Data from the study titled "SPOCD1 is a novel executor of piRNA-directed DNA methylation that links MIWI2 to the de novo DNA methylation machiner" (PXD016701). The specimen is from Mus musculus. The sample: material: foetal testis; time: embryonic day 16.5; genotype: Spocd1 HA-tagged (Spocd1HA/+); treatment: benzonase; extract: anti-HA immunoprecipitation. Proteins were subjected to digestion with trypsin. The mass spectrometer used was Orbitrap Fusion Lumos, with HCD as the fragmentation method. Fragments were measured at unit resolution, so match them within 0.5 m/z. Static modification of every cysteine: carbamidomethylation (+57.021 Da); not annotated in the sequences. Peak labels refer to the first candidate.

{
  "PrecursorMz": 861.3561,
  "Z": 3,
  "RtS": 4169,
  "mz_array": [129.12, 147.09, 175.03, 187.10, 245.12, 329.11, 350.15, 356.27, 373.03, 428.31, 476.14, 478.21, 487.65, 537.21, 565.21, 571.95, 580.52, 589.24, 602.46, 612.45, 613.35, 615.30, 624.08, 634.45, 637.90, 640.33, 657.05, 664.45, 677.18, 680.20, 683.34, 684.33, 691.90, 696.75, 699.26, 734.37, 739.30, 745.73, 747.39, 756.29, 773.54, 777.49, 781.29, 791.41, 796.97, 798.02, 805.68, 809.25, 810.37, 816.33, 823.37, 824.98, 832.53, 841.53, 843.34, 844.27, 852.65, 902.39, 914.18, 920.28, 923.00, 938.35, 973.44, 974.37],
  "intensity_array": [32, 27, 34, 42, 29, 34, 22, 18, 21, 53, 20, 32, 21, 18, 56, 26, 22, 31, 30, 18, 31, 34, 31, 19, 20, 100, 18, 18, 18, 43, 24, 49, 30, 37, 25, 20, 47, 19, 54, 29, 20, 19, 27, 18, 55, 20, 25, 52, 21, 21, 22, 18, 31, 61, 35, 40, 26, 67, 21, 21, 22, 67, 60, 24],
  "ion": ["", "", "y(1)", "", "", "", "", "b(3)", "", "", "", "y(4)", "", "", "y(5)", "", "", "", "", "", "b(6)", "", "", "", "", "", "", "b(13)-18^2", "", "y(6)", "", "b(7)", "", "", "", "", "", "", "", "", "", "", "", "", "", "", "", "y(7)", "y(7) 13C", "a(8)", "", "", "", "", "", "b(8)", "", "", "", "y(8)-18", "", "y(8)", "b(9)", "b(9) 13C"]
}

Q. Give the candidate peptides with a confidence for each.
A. FAHSGLACEADEGLGEEEDSSSER
Posterior probability: 99%

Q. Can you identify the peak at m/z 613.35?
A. For m/z 613.35, the assignment is b(6): the first 6 residues (FAHSGL), charge 1+.

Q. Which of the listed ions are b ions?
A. b3, b6, b7, b8 and b9.

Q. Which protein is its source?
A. Protein FAM193B (Fam193b, Q3U2K0), residues 369 to 392.